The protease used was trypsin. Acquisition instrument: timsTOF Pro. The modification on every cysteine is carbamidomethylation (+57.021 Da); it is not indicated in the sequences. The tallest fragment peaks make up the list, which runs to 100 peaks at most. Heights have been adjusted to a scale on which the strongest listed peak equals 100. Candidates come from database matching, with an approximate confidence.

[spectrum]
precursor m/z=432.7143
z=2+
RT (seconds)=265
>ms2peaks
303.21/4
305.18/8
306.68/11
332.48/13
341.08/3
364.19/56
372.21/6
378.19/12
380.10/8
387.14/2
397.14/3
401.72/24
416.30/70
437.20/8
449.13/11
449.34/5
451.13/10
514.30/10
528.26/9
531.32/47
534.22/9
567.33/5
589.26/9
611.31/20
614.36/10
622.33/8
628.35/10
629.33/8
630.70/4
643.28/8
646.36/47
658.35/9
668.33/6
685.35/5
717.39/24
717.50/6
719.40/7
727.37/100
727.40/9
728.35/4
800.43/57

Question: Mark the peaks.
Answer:
303.21 y2
416.30 y3
531.32 y4
646.36 y5
717.39 y6
449.13 b4
514.30 y4-17
628.35 y5-18
629.33 y5-17

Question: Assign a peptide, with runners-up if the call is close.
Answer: M[Oxidation]ADDLKR
Confidence: 0.99
Next best: none

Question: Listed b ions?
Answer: b4.